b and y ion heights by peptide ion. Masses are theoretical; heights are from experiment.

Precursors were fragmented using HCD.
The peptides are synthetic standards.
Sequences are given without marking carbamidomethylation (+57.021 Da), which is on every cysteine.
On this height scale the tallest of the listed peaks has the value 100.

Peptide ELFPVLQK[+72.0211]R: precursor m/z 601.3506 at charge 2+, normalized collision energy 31
175.119	17	y1
243.134	57	b2
308.692	1	y4^2
375.235	4	y2
390.202	3	b3
406.753	53	y6^2
480.287	13	y7^2
503.294	13	y3
514.295	2	b8^2
586.324	2	b5
616.378	34	y4
699.408	1	b6
715.446	15	y5
812.499	100	y6
827.466	4	b7
959.567	12	y7

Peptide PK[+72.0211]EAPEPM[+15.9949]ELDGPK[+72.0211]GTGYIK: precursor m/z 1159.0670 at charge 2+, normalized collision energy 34
147.113	8	y1
260.197	10	y2
298.176	81	b2
423.260	7	y3
427.219	100	b3
480.282	13	y4
498.256	71	b4
638.351	21	y6
724.351	18	b6
797.395	8	y14^2
935.520	11	y8
992.541	68	y9
1107.568	21	y10
1220.652	8	y11
1325.593	6	b11
1593.783	14	y14

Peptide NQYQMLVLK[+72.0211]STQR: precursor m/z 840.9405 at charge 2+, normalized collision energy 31
175.119	44	y1
243.109	100	b2
303.178	18	y2
404.225	5	y3
406.172	35	b3
452.267	6	y7^2
491.257	41	y4
534.231	9	b4
574.329	2	y9^2
638.358	2	y10^2
639.332	2	b10^2
665.271	10	b5
691.373	26	y5
753.885	6	b12^2
778.355	4	b6
804.457	56	y6
877.424	2	b7
903.526	62	y7
990.508	4	b8
1016.610	33	y8
1147.650	31	y9
1275.709	17	y10
1438.772	36	y11

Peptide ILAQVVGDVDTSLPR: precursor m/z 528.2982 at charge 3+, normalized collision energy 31
175.119	100	y1
193.132	2	y3^2
227.175	39	b2
272.172	52	y2
287.171	15	y5^2
298.213	1	b3
385.256	12	y3
472.288	54	y4
480.243	17	y9^2
525.340	12	b5
573.336	46	y5
624.408	8	b6
681.429	2	b7
688.362	52	y6
735.402	11	y14^2
796.456	13	b8
959.479	25	y9
1058.548	6	y10
1157.616	3	y11

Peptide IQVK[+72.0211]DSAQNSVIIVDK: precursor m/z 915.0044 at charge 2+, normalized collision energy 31
147.113	47	y1
242.150	100	b2
262.140	53	y2
341.218	47	b3
361.208	28	y3
474.292	31	y4
541.334	7	b4
572.286	7	b10^2
587.376	19	y5
621.820	3	b11^2
686.445	2	y6
743.393	6	b6
744.899	5	y13^2
773.477	1	y7
784.438	1	b14^2
794.433	4	y14^2
887.520	13	y8
942.489	2	b8
1015.578	16	y9
1056.532	8	b9
1086.615	15	y10
1143.564	5	b10
1173.647	25	y11
1242.632	3	b11
1288.674	29	y12
1488.790	17	y13
1587.859	17	y14

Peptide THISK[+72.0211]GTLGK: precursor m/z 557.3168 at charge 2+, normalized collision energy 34
147.113	21	y1
204.134	21	y2
239.114	100	b2
317.218	13	y3
352.198	25	b3
418.266	4	y4
475.287	15	y5
506.793	22	y9^2
639.346	4	b5
675.404	10	y6
696.367	3	b6
762.436	48	y7
797.415	7	b7
875.520	67	y8
910.499	3	b8
967.521	2	b9

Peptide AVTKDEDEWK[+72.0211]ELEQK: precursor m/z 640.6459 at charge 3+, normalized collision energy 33
147.113	48	y1
171.113	65	b2
258.145	50	b5^2
259.153	4	y4^2
272.160	4	b3
275.171	32	y2
404.214	28	y3
423.732	15	y6^2
515.282	10	b5
516.772	6	y7^2
517.298	46	y4
644.325	17	b6
646.341	100	y5
759.352	30	b7
846.457	87	y6
875.413	15	y13^2
888.395	36	b8
1032.536	17	y7
1074.474	23	b9
1403.633	6	b11
1520.675	10	y11

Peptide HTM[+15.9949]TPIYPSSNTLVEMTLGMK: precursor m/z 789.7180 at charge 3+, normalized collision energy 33
147.113	92	y1
239.114	61	b2
335.175	57	y3
448.259	22	y4
487.197	29	b4
549.307	36	y5
673.806	36	b12^2
680.347	49	y6
697.334	85	b6
809.390	82	y7
860.397	100	b7
908.458	75	y8
1021.542	52	y9
1045.500	23	b19^2
1122.590	29	y10
1236.633	65	y11